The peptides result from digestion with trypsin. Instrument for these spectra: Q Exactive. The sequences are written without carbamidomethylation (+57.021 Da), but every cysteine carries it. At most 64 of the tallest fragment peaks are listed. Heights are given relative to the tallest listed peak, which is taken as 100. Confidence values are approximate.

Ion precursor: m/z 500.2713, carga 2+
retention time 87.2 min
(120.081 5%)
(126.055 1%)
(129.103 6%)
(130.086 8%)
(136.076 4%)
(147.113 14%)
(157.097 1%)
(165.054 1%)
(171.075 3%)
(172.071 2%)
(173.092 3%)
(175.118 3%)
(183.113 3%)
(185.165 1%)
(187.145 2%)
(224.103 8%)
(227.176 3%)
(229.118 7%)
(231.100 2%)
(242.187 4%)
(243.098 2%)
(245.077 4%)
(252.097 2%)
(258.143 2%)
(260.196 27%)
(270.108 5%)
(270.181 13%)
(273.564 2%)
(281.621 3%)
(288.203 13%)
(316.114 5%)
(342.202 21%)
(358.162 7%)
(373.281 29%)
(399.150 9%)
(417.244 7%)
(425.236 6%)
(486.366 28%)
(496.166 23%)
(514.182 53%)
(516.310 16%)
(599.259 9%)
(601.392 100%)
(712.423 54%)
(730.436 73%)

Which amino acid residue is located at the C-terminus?
Lysine, K.

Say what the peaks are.
y1-H2O: 129.103
y1-NH3: 130.086
y1: 147.113
a2: 171.075
int(IL): 227.176
int(DI): 229.118
y2-H2O: 242.187
int(ED): 245.077
b3-H2O: 252.097
y2: 260.196
b3: 270.108
int(AED): 316.114
int(DIL): 342.202
int(EDI): 358.162
y3: 373.281
b4: 399.150
y4: 486.366
b5-H2O: 496.166
b5: 514.182
y5: 601.392
y6-H2O: 712.423
y6: 730.436

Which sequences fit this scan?
[Gln->pyro-Glu]-QSAEDILLK, very strong, 99%

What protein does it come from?
Laminin subunit beta-1 (LAMB1, P07942), residues 1477 to 1485.

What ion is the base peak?
The identity of the m/z 601.392 peak is y5: the last 5 residues (DILLK), charge 1+.

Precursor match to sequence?
The expected m/z is 500.2715, making the error -0.4 ppm.

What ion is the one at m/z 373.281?
The annotation at m/z 373.281 is y3, which stands for the last 3 residues (LLK), charge 1+.